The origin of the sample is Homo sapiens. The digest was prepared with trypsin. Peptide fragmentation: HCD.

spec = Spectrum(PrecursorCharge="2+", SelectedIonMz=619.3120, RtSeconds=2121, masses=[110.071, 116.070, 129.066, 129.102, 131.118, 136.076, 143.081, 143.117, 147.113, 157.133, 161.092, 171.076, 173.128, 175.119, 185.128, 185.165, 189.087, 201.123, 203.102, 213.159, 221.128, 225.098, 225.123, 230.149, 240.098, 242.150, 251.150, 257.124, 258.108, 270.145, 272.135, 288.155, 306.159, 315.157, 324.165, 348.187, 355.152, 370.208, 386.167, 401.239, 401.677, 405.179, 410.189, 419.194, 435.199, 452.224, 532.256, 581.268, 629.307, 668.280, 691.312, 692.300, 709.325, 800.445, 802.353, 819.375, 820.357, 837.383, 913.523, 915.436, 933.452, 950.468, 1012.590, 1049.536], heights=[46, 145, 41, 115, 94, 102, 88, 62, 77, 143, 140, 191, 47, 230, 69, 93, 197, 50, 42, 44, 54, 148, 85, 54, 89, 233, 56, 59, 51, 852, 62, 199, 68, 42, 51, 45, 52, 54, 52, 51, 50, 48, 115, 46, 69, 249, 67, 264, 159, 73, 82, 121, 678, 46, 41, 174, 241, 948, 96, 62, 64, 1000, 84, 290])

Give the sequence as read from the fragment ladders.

The precursor's neutral mass is 1236.609 Da, given m/z 619.3120 and charge 2+.

y ions, from the C-terminus, starting at water plus a proton (19.018):
y1 175.119: +156.101 = R
y3 452.224: +277.105 = a gap (could be N + Y, in either order)
y4 581.268: +129.044 = maybe E
y5 709.325: +128.057 = Q
y6 837.383: +128.058 = Q
y7 950.468: +113.085 = L/I
y8 1049.536: +99.068 = V
Gap from the last y ion to MH+: 188.08 = a gap (could be G + M, or S + T, in either order)

b ions: N-terminus first, starting mass one proton (1.007):
b2 189.087: +188.080 = a gap (could be G + M, or S + T, in either order)
b3 288.155: +99.068 = V
b4 401.239: +113.084 = L/I

Together the steps give [188.080 Da]VLQQ[129.044 Da][277.105 Da]R, with each open stretch written as its mass. Leu and Ile weigh the same, so both are written L.

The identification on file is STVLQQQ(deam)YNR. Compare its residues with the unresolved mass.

The gap of 188.080 is ST, calculated 188.080.
The gap of 129.044 is Q(deam), calculated 129.043.
The gap of 277.105 is YN, calculated 277.106.
Whole peptide: calculated 1236.610 Da, measured 1236.609.

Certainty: 0.98
Labelled peaks: 136.076 [imm. Y], 161.092 [a2], 171.076 [b2-H2O], 173.128 [internal TV-CO], 175.119 [y1], 185.165 [internal VL-CO], 189.087 [b2], 201.123 [internal TV], 213.159 [internal VL], 242.150 [internal LQ], 257.124 [internal QQ], 258.108 [internal QQ(deam)], 270.145 [b3-H2O], 272.135 [y2-NH3], 288.155 [b3], 370.208 [internal LQQ], 386.167 [internal QQQ(deam)], 401.239 [b4], 419.194 [y6^2], 435.199 [y3-NH3], 452.224 [y3], 581.268 [y4], 692.300 [y5-NH3], 709.325 [y5], 820.357 [y6-NH3], 837.383 [y6], 950.468 [y7], 1049.536 [y8]